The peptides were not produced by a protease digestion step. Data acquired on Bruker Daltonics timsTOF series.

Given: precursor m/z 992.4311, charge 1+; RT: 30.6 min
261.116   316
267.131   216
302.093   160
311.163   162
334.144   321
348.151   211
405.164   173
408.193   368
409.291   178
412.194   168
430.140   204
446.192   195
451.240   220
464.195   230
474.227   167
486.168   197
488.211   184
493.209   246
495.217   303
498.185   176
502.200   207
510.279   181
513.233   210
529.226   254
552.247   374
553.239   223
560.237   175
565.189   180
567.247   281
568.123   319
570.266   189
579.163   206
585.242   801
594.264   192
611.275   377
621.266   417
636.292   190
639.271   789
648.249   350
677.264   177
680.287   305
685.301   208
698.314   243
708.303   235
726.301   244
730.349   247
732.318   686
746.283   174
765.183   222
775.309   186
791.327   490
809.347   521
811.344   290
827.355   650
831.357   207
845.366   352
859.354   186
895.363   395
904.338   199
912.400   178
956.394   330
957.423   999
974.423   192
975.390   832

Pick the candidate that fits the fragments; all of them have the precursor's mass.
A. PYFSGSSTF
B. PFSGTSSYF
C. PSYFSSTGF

Best fit: A

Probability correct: 99%
Ions assigned:
parent-NH3	975.390
y6	585.242
b6	639.271
y7	732.318
b8	827.355
b8-H2O	809.347
b6-H2O	621.266
y8	895.363
a6	611.275
b5	552.247
b3	408.193
b2	261.116
b4	495.217
y6-H2O	567.247
b7	726.301
a7	698.314
b7-H2O	708.303
y2	267.131
parent-H2O	974.423